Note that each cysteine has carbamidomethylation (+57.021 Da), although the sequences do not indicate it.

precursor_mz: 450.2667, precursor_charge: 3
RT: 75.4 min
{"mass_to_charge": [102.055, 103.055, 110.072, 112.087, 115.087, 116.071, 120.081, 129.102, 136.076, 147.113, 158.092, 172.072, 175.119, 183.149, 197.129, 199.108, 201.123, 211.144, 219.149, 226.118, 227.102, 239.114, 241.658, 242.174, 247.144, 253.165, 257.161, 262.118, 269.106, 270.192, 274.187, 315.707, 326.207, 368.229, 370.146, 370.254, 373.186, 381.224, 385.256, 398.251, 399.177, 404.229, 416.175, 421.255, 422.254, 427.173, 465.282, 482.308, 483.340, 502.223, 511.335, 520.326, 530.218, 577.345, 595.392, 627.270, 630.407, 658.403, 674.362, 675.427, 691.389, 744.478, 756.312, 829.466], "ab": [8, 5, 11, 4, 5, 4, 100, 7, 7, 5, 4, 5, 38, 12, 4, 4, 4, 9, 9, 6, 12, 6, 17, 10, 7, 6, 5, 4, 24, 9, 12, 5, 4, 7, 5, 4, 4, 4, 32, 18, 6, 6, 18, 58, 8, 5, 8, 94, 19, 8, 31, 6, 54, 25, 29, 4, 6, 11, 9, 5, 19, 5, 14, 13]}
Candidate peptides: {"LRQIFNGVFVR": "99%"}
Modified residues: none; Calculated mass: 1347.7775 Da; Explained intensity: 48%; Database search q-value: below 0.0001; Precursor neutral mass: 1347.778 Da
What each peak is: 175.119 = y1 | 274.187 = y2 | 421.255 = y3 | 520.326 = y4 | 577.345 = y5 | 691.389 = y6 | 270.192 = b2 | 398.251 = b3 | 511.335 = b4 | 658.403 = b5 | 829.466 = b7 | 158.092 = y1-NH3 | 257.161 = y2-NH3 | 404.229 = y3-NH3 | 674.362 = y6-NH3 | 253.165 = b2-NH3 | 381.224 = b3-NH3 | 370.254 = a3 | 483.340 = a4 | 630.407 = a5 | 172.072 = int. NG | 219.149 = int. VF-CO | 247.144 = int. VF | 262.118 = int. FN | 112.087 = imm. R-NH3 | 120.081 = imm. F
Further peaks fit a co-eluting peptide: MHFNPELPPLR (3+), giving 269.106 = b2 | 385.256 = y3 | 416.175 = b3 | 482.308 = y4 | 530.218 = b4 | 595.392 = y5 | 627.270 = b5 | 756.312 = b6

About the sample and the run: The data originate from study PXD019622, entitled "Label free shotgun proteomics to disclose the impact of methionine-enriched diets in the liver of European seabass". The sample derives from Dicentrarchus labrax. Recorded for this sample: material: liver; time: 85 days of feeding. Proteins were digested with trypsin. Instrument for these spectra: Q Exactive.